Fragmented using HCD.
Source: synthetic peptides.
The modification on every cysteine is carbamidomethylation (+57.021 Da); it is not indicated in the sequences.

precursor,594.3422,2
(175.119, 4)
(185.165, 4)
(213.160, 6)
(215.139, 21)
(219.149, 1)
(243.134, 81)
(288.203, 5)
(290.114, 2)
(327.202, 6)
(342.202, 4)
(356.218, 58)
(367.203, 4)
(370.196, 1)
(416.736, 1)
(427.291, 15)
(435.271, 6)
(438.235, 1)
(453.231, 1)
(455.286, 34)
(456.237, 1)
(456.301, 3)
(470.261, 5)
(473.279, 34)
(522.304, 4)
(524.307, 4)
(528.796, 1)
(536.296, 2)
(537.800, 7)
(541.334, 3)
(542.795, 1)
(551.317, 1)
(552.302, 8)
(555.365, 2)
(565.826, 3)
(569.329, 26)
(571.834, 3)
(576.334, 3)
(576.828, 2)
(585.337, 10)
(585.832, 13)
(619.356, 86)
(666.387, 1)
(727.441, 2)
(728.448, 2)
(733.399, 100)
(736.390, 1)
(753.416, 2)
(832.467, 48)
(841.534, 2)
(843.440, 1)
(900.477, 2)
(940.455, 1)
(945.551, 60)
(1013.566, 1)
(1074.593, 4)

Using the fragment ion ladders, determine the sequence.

The precursor m/z of 594.3422 at charge 2+ translates to a neutral mass of 1186.670 Da.

y ladder (C-terminus first), start = water + proton (19.018):
y1 175.119: +156.101 = R
y2 288.203: +113.084 = L/I
y3 435.271: +147.068 = F
y4 522.304: +87.033 = S
y5 619.356: +97.052 = P
y6 733.399: +114.043 = N
y7 832.467: +99.068 = V
y8 945.551: +113.084 = L/I
y9 1074.593: +129.042 = E
How far from the last y ion to MH+? 113.08 = L/I

The b ladder begins at 1.007 (a proton) and is read from the N-terminus:
b2 243.134: +242.127 = possibly E + L/I, or K + N (order not shown)
b3 356.218: +113.084 = L/I
b4 455.286: +99.068 = V
b5 569.329: +114.043 = N
b6 666.387: +97.058 = P
b7 753.416: +87.029 = S
b8 900.477: +147.061 = F
b9 1013.566: +113.089 = L/I
Between the last b ion and the whole peptide (MH+ - H2O): 156.10 = R

The matched sequence, LELVNPSFLR, has a theoretical mass of 1186.671 Da. These steps cannot tell L from I.

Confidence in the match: very high
Ions assigned:
* 733.40 = y6
* 619.36 = y5
* 243.13 = b2
* 945.55 = y8
* 356.22 = b3
* 832.47 = y7
* 473.28 = y8++
* 455.29 = b4
* 569.33 = b5
* 215.14 = a2
* 427.29 = a4
* 585.83 = parent-NH3++
* 585.34 = parent-H2O++
* 552.30 = b5-NH3
* 537.80 = y9++
* 327.20 = internal LVN
* 213.16 = internal LV
* 435.27 = y3
* 288.20 = y2
* 367.20 = y6++
* 1074.59 = y9
* 175.12 = y1
* 342.20 = internal ELV
* 522.30 = y4
* 185.17 = internal LV-CO
* 541.33 = a5
* 900.48 = b8
* 753.42 = b7
* 551.32 = b5-H2O
* 416.74 = y7++
* 666.39 = b6
* 528.80 = y9-H2O++
* 736.39 = b7-NH3
* 1013.57 = b9